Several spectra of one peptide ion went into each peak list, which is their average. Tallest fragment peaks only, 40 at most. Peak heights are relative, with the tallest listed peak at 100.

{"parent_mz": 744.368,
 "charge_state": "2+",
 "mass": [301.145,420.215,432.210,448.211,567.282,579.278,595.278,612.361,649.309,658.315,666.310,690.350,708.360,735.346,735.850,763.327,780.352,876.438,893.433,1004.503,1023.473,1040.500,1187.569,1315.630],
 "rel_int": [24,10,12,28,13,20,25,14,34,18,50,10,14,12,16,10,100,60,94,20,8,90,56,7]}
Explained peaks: 301.145: b3 | 420.215: a4 | 432.210: y3 | 448.211: b4 | 567.282: a5 | 579.278: y4 | 595.278: b5 | 658.315: y10++ | 666.310: y5 | 690.350: b6-H2O | 708.360: b6 | 735.346: prec-H2O++ | 735.850: prec-H2O++ 13C | 763.327: y6-NH3 | 780.352: y6 | 893.433: y7 | 1023.473: y8-NH3 | 1040.500: y8 | 1187.569: y9 | 1315.630: y10
Possible peptides:
  TAQFFLNSFQER, probability 0.99
Modified residues: none | Elemental formula: C68H98N18O20 | Cleavages seen: 8 of 11

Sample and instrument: Sampled organism(s): Zea mays. The experiment used CID for fragmentation.